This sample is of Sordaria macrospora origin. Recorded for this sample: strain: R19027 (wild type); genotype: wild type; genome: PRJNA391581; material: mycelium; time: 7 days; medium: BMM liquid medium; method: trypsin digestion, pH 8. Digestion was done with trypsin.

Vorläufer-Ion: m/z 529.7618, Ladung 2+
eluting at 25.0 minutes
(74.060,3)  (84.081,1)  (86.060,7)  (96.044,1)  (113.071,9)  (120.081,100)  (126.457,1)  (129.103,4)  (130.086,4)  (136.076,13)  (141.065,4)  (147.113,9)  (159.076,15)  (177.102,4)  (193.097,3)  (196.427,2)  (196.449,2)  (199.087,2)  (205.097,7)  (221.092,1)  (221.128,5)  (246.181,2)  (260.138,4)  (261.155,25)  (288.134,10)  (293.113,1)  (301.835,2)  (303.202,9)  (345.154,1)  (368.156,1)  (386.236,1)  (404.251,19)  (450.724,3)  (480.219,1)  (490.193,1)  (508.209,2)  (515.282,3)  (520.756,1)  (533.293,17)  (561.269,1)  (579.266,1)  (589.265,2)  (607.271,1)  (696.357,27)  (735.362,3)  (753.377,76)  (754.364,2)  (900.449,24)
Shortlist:
#1 GTFGYETGVK	high, 99%
Molecular formula: C48H71N11O16
Theoretical neutral mass: 1057.5080 Da
Intensity explained: 83%
Protein match: alpha-glucosidase (SMACR_08660, A0A8S8ZKC9)
Position in protein: 832-841
Observed mass: 1057.509 Da
Annotation: imm T (74.060), imm K-NH3 (84.081), imm F (120.081), y1-H2O (129.103), y1-NH3 (130.086), imm Y (136.076), b2-H2O (141.065), y1 (147.113), b2 (159.076), internal FG-CO (177.102), internal GY-CO (193.097), internal FG (205.097), internal GY (221.092), y2 (246.181), b3-H2O (288.134), internal YE (293.113), y3 (303.202), b4-H2O (345.154), y4-H2O (386.236), y4 (404.251), y8^2 (450.724), y5-H2O (515.282), precursor-H2O^2 (520.756), y5 (533.293), y6 (696.357), y7-H2O (735.362), y7 (753.377), y8 (900.449)